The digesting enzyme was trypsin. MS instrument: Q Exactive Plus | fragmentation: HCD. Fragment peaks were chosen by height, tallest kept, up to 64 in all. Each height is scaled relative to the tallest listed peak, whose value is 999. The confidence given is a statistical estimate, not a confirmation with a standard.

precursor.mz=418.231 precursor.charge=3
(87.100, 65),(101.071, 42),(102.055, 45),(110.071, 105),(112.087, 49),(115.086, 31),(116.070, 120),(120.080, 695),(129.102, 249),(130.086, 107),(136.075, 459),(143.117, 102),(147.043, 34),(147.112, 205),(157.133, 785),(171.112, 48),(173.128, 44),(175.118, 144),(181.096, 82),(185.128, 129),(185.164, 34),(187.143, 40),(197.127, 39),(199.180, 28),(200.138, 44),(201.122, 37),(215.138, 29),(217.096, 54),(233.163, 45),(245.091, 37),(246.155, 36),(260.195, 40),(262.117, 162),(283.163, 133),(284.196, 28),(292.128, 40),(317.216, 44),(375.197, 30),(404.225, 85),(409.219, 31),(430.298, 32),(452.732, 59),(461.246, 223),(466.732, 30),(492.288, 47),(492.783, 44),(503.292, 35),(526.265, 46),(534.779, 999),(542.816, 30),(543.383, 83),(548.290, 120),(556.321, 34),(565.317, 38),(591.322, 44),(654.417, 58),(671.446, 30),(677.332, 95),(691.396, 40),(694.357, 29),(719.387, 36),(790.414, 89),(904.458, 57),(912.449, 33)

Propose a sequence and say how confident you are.
AIFNLEYRAR - confident, 99%

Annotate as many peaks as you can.
immonium E at 102.055 | immonium R-NH3 at 112.087 | immonium F at 120.080 | immonium Y at 136.075 | a2 at 157.133 | y1 at 175.118 | b2 at 185.128 | y2 at 246.155 | FN internal at 262.117 | y4++ at 283.163 | y6++ at 404.225 | y7-NH3++ at 452.732 | y7++ at 461.246 | y8-NH3++ at 526.265 | y8++ at 534.779 | y4-NH3 at 548.290 | y4 at 565.317 | y9++ at 591.322 | y5-NH3 at 677.332 | y5 at 694.357 | y6-NH3 at 790.414 | y7-NH3 at 904.458

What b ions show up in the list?
b2.

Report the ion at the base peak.
The annotation at m/z 534.779 is y8++, which stands for the last 8 residues (FNLEYRAR), charge 2+.

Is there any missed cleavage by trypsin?
missed=1; after R8.